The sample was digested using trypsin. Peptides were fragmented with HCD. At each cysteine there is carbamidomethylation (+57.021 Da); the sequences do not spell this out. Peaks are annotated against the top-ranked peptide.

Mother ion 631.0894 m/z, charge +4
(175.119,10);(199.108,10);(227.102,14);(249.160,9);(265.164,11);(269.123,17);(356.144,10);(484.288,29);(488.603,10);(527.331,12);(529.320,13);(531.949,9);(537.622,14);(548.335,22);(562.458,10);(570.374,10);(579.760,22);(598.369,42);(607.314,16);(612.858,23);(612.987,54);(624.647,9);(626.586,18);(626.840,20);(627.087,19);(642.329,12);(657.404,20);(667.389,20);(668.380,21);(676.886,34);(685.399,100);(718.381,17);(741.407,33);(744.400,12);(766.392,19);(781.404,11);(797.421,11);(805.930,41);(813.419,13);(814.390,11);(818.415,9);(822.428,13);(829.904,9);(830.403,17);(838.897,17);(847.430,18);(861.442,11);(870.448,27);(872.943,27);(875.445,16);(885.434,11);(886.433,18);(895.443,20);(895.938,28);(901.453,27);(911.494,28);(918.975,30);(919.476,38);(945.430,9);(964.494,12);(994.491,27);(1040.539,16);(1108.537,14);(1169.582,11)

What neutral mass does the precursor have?
Computed: 2520.328 Da. Method: (m/z − 1.00728) × 4.

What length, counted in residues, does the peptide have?
The peptide is 22 residues long.

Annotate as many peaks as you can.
{"175.119": "y1", "529.320": "y4", "265.164": "y4^2", "484.288": "y8^2", "548.335": "y9^2", "612.858": "y10^2", "676.886": "y11^2", "741.407": "y12^2", "805.930": "y13^2", "537.622": "y13^3", "870.448": "y14^2", "918.975": "y15^2", "612.987": "y15^3", "527.331": "b5", "598.369": "b6", "685.399": "b7", "911.494": "b9", "1040.539": "b10", "1169.582": "b11", "797.421": "y13-NH3^2", "861.442": "y14-H2O^2", "667.389": "b7-H2O", "570.374": "a6", "657.404": "a7", "626.586": "precursor-H2O^4", "199.108": "internal PT", "227.102": "internal PE", "356.144": "internal PEE", "626.840": "precursor-H2O^4+i", "627.087": "precursor-H2O^4+2i", "919.476": "y15^2+i"}

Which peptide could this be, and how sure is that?
RILGSASPEEEQEKPILDRPTR
Posterior probability: 99%
Could also be: n/a

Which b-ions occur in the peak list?
b5, b6, b7, b9, b10 and b11.

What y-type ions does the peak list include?
y1, y4, y8, y9, y10, y11, y12, y13, y14 and y15.